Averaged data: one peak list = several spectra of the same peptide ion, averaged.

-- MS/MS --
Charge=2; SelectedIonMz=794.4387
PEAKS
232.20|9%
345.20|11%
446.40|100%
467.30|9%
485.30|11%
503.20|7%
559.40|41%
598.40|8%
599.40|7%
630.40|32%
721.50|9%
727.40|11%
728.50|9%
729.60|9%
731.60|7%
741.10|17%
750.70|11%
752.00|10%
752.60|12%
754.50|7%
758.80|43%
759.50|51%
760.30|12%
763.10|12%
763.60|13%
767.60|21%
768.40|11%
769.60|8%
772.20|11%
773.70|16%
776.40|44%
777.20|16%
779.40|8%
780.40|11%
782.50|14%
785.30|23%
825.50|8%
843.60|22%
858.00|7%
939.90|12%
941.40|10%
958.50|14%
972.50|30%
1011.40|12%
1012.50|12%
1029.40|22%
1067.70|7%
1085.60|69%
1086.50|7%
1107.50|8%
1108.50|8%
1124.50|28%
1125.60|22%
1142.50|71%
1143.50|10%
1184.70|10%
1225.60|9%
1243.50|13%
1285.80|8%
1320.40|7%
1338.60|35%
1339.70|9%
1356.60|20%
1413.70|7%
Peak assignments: 232.20 -> y2 +GR, 345.20 -> y3 +I, 446.40 -> y4 +T, 559.40 -> y5 +I, 630.40 -> y6 +A, 729.60 -> y7 +V, 843.60 -> y8 +N, 972.50 -> y9 +E, 1085.60 -> y10 +L, 1184.70 -> y11 +V, 1285.80 -> y12 +T, 503.20 -> b5, 958.50 -> b9, 1029.40 -> b10 +A, 1142.50 -> b11 +I, 1243.50 -> b12 +T, 1356.60 -> b13 +I, 1413.70 -> b14 +G, 825.50 -> y8-H2O, 1067.70 -> y10-H2O, 485.30 -> b5-H2O, 598.40 -> b6-H2O, 727.40 -> b7-H2O, 941.40 -> b9-NH3, 1011.40 -> b10-H2O, 1012.50 -> b10-NH3, 1124.50 -> b11-H2O, 1225.60 -> b12-H2O, 1338.60 -> b13-H2O, 785.30 -> p-H2O^2+, 1086.50 -> y10 isotope, 1125.60 -> b11-H2O isotope, 1143.50 -> b11 isotope
Potential peptides:
* SNTTVLENVAITIGR (99%)
PTMs: none
Formula: C67H118N20O24
Monoisotopic mass: 1586.8628 Da
Explained intensity: 62%
Cleavages seen: 12 of 14

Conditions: Species of origin: Schizosaccharomyces pombe. Fragmentation was carried out by CID. Expect fragment mass errors of up to 0.5 m/z.